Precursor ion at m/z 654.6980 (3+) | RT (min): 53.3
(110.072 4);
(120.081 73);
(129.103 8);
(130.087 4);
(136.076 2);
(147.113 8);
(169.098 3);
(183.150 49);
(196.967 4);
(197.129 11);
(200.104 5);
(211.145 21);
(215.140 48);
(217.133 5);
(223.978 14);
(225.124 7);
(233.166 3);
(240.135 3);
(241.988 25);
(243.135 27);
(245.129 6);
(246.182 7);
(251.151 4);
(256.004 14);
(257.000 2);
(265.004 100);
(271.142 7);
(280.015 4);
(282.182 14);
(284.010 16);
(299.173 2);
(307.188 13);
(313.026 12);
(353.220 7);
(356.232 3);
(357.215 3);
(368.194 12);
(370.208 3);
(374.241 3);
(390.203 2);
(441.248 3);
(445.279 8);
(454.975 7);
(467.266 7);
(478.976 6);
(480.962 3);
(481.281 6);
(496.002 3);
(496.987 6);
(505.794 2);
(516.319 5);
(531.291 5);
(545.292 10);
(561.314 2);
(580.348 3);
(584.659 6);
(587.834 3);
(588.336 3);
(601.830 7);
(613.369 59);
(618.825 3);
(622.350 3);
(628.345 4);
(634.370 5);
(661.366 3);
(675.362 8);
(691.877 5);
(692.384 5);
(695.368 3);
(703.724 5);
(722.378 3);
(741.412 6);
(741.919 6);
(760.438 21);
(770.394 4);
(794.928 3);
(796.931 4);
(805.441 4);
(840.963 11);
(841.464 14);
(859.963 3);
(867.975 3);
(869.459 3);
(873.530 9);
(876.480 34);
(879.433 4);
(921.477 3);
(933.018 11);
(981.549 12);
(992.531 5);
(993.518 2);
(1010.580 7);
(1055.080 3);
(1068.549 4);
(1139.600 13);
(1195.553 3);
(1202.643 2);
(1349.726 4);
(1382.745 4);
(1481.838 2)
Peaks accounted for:
imm(H)	110.07
imm(F)	120.08
y1-H2O	129.10
y1-NH3	130.09
y1	147.11
internal-PA	169.10
a2	183.15
internal-AQ	200.10
b2	211.15
internal-FP-CO	217.13
internal-PAA	240.14
internal-FP	245.13
y2	246.18
internal-HL	251.15
internal-AAQ	271.14
b3	282.18
internal-AQV	299.17
y6++	307.19
b4	353.22
y3-H2O	356.23
y3-NH3	357.22
internal-PAAQ	368.19
internal-AAQV	370.21
y3	374.24
y4	445.28
internal-PAAQV	467.27
b5	481.28
y9++	505.79
y5	516.32
b10++	545.29
y10-H2O++	561.31
b6	580.35
y16+++	584.66
b11++	601.83
y6	613.37
y17+++	622.35
y11++	634.37
b12++	675.36
y12++	691.88
y12++ isotope	692.38
b7	695.37
y13++	741.41
y13++ isotope	741.92
y7	760.44
b15++	794.93
y14-NH3++	796.93
y14++	805.44
y15++	840.96
y15++ isotope	841.46
y16-NH3++	867.98
y8	873.53
y16++	876.48
y17++	933.02
parent++	981.55
y9	1010.58
b12	1349.73
y12	1382.75
Best hit: PIAAQVDKEHLFPAAQVK (90%)
Share of listed intensity explained: 59%
Source protein: Short-chain specific acyl-CoA dehydrogenase, mitochondrial (ACADS, P16219)
Species: Homo sapiens
Residues the ladder does not order: K8-E9

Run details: The sample was taken from Homo sapiens. Tandem mass spectra were obtained by HCD.